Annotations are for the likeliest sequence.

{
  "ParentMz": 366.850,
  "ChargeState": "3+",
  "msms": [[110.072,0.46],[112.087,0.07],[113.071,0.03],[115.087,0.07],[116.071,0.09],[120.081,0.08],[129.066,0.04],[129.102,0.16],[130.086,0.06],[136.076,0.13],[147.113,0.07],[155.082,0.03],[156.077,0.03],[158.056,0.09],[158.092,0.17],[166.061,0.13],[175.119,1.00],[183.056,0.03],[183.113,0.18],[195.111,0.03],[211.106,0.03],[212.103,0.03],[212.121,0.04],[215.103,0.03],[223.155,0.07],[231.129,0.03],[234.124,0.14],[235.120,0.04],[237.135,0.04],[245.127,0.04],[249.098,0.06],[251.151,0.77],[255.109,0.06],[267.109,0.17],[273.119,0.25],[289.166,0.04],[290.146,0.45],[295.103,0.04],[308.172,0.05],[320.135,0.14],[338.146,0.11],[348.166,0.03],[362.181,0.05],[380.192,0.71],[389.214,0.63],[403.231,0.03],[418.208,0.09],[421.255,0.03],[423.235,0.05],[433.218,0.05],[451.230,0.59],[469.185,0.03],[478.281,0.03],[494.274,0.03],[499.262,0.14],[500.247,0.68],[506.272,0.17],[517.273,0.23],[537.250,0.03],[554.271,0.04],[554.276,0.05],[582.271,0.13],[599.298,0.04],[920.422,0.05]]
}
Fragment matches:
  175.119 y1 +R
  290.146 y2 +D
  389.214 y3 +V
  195.111 y3^2
  517.273 y4 +Q
  251.151 b2 +LH
  380.192 b3 +E
  451.230 b4 +A
  582.271 b5 +M
  158.092 y1-NH3
  273.119 y2-NH3
  499.262 y4-H2O
  500.247 y4-NH3
  362.181 b3-H2O
  433.218 b4-H2O
  223.155 a2
  423.235 a4
  554.276 a5
  215.103 internal VD
  249.098 internal HE-H2O
  267.109 internal HE
  320.135 internal HEA-H2O
  338.146 internal HEA
  469.185 internal HEAM
  110.072 imm H
  112.087 imm R-NH3
Suggested sequence: LHEAMQVDR - 0.99
PTMs: none
Elemental formula: C45H75N15O15S
Theoretical neutral mass: 1097.5288 Da
Intensity explained: 75%
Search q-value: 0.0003
Neutral mass: 1097.528 Da
Residues whose order the peaks leave open: L1-H2

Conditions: The study's record names Spodoptera frugiperda and Trichoplusia ni. Recorded for this sample: strain: Sf21; material: cells; extract: tryptic peptides, high pH reversed-phase prefractionated; method: MaxQuant Andromeda peak list, HCD FTMS. Proteins were proteolysed with trypsin. Charge deconvolution was applied to those fragments whose charge was readable.